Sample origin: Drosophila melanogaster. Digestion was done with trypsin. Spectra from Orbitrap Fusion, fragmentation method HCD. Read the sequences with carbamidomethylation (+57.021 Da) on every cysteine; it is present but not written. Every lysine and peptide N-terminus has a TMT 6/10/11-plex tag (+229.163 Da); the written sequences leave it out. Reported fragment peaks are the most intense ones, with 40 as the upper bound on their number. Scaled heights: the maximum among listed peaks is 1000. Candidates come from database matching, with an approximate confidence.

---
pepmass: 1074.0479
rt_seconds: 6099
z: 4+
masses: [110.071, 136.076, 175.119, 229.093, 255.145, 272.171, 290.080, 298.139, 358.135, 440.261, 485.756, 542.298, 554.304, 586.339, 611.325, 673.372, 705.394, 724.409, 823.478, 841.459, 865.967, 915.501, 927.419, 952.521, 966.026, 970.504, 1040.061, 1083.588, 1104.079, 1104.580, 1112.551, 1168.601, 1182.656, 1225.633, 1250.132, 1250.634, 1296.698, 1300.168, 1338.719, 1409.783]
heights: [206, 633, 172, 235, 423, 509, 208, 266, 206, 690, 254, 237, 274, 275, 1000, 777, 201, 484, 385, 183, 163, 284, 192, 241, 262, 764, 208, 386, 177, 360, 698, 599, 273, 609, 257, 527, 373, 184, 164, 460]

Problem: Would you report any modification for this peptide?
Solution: No, there is none to report.

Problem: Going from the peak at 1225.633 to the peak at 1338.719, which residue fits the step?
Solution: The separation is 113.086, consistent with leucine or isoleucine (L/I) at residue mass 113.084.

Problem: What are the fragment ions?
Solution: 175.12 is y1, 272.17 is y2, 440.26 is y4, 554.30 is y5, 611.33 is y6, 724.41 is y7, 823.48 is y8, 952.52 is y9, 1112.55 is y10, 1225.63 is y11, 1338.72 is y12, 586.34 is b3, 673.37 is b4, 841.46 is b6, 970.50 is b7, 1083.59 is b8, 1182.66 is b9, 1296.70 is b10, 1409.78 is b11, 865.97 is b14 2+, 915.50 is b15 2+, 966.03 is b16 2+, 1104.08 is b18 2+, 1168.60 is b19 2+, 1250.13 is b20 2+, 255.15 is y2-NH3, 229.09 is int. NN, 290.08 is int. CE, 298.14 is int. PAE, 358.14 is int. NNE, 110.07 is imm. H, 136.08 is imm. Y, 1104.58 is b18 2+ M+1, 1250.63 is b20 2+ M+1

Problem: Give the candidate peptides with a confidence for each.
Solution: DQLSPAEIVNLPSHVTFEEYVNNEIICEVLGNPAPR - confident, 99%

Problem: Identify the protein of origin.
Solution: Terribly reduced optic lobes, isoform BD (trol, A0ACD4DAU3), residues 2785 to 2820.